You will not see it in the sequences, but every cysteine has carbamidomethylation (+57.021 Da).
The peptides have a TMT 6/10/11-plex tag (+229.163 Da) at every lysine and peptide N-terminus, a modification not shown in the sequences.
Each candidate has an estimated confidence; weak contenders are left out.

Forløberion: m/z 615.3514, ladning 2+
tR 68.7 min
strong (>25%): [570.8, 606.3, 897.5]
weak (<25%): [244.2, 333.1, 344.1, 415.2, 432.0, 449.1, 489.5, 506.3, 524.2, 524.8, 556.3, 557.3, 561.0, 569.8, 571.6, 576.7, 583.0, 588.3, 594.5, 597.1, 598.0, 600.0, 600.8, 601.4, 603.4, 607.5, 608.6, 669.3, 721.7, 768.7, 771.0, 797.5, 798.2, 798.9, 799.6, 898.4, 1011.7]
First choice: NVILEVNEA (confidence 99%)
Elemental formula: C51[13C]4H93N12[15N]O18
Monoisotopic mass: 1228.6866 Da
Intensity explained: 36%
Neutral mass: 1228.688 Da
Stretches of unproven order: V2-I3, E8-A9
Fragment matches:
- y3+, 333.1
- b1+, 344.1
- y4+, 432.0
- b3+, 556.3
- y5+, 561.0
- prec-H2O++, 606.3
- b4+, 669.3
- b5+, 798.2
- b6+, 897.5
- b6+ isotope, 898.4
- b7+, 1011.7

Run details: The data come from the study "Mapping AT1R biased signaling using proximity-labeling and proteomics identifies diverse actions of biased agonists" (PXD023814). Taxon: Homo sapiens. Conditions of this sample: material: cells (streptavidin-enriched proximity-labeled proteins); genotype: doxycycline-inducible AT1R-APEX overexpression; extract: biotin-streptavidin enrichment; method: TMT multiplexed labeling, Orbitrap. Peptides were generated by digestion with trypsin. Fragmentation was done with CID. Fragment tolerance: 0.5 m/z.